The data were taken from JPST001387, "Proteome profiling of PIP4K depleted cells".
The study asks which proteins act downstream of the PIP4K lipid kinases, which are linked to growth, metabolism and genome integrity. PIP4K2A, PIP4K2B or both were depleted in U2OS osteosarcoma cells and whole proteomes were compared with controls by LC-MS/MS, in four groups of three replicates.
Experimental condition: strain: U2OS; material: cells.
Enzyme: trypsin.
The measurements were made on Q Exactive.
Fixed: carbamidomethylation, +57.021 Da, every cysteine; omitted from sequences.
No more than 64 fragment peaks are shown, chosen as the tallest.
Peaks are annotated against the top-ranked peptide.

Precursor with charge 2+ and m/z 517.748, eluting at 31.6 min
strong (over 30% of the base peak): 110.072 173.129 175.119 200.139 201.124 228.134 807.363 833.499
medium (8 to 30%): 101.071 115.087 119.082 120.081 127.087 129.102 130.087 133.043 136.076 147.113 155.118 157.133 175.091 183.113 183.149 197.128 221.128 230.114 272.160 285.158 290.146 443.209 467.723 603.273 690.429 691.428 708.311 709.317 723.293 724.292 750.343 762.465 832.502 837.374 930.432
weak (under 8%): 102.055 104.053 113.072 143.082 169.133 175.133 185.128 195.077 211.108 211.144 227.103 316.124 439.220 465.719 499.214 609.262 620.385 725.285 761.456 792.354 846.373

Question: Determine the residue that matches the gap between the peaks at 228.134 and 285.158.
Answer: The distance between the peaks is 57.024, which fits the residue mass of glycine (G), 57.021.

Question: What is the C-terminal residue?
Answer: Arginine [R].

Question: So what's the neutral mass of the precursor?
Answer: From (m/z − 1.00728) × 2 we get 1033.481 Da.

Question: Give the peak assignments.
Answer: 175.119 -> y1, 290.146 -> y2, 603.273 -> y5, 750.343 -> y6, 807.363 -> y7, 228.134 -> b2, 285.158 -> b3, 499.214 -> y4-NH3, 211.108 -> b2-NH3, 200.139 -> a2, 102.055 -> imm. E, 120.081 -> imm. F

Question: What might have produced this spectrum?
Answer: NLGFSPEDR
Estimated probability: 0.99
Alternative assignments: none found

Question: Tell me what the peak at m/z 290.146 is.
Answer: m/z: 290.146 | Ion: y2 | Description: the last 2 residues (DR), charge 1+

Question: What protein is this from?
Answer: Bifunctional 3'-phosphoadenosine 5'-phosphosulfate synthase 1 (PAPSS1, O43252), residues 98 to 106.

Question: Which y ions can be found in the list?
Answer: y1, y2, y5, y6 and y7.